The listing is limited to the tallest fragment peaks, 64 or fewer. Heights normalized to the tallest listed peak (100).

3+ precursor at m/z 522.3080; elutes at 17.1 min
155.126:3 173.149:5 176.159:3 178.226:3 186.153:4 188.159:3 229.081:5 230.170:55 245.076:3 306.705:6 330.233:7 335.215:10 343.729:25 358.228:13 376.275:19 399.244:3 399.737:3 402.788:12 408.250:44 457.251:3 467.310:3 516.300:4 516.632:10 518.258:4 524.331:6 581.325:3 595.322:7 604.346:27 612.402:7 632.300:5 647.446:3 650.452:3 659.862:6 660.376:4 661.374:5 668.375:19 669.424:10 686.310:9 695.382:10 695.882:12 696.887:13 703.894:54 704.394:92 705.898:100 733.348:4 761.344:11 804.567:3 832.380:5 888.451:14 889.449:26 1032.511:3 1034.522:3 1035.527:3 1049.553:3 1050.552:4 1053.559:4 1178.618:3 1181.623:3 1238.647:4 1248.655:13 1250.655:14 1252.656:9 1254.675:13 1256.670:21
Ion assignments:
376.28: y1 +K(tmt)
804.57: y3 +AK(tmt)
402.79: y3^2
467.31: y4^2 +E
524.33: y5^2 +N
604.35: y6^2 +C(cam)
358.23: b1 +(tmt)-Q
518.26: b2 +C(cam)
632.30: b3 +N
761.34: b4 +E
832.38: b5 +A
595.32: b6^2 +K(tmt)
330.23: a1
733.35: a4
516.30: precursor-H2O^3
516.63: precursor-NH3^3
230.17: intact tag
First choice: (tmt)-QC(cam)NEAK(tmt)K(tmt) (prob. 99%)
Calculated mass: 1563.9011 Da
Precursor mass error: +0.7 ppm
Explained intensity: 24%
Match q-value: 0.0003
Precursor neutral mass: 1563.902 Da
Order not shown by the fragments: none

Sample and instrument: The sample was obtained from Rattus norvegicus. Proteins were subjected to digestion with trypsin. The fragmentation method was HCD, and the measurements were made on Q Exactive.